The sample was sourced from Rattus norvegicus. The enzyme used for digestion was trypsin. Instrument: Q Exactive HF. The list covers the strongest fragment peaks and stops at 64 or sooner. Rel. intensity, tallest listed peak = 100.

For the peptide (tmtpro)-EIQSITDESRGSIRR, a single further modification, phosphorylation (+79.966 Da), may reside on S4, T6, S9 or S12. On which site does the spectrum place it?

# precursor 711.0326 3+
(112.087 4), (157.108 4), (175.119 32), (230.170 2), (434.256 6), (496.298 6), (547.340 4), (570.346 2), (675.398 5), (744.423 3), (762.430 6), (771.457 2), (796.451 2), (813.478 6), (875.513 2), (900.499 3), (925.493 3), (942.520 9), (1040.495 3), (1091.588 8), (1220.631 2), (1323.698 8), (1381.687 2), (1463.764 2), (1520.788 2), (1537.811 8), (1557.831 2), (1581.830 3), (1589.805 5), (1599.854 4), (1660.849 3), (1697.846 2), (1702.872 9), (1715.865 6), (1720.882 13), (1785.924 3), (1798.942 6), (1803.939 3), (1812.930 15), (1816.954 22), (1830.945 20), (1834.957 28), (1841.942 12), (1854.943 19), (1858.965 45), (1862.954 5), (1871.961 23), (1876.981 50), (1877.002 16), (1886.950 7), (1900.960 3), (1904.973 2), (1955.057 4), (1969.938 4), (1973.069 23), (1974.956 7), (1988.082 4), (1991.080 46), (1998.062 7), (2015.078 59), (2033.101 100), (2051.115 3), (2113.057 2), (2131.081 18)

site: S12 | peptide: (tmtpro)-EIQSITDESRGS(ph)IRR. Judged by b10 at 1463.764 and b11 at 1520.788, the fit is to S12 and not to S9. S12 accounts for y8 at 1040.495, b7 at 1091.588 and b8 at 1220.631, which T6 cannot do. Agreement with b4 at 762.430, y8 at 1040.495 and b7 at 1091.588 is found for S12 but not for S4.

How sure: 98%
Peaks accounted for: Imm-R-NH3 (112.09), y1-H2O (157.11), y1 (175.12), b1 (434.26), b2 (547.34), y5-H3PO4 (570.35), b3 (675.40), b4-H2O (744.42), b4 (762.43), y7-H3PO4 (813.48), b5 (875.51), y8-H3PO4 (942.52), y8 (1040.50), b7 (1091.59), b8 (1220.63), b10 (1463.76), b11 (1520.79), b12-H3PO4 (1589.81), y14-H3PO4 (1599.85), precursor (2131.08)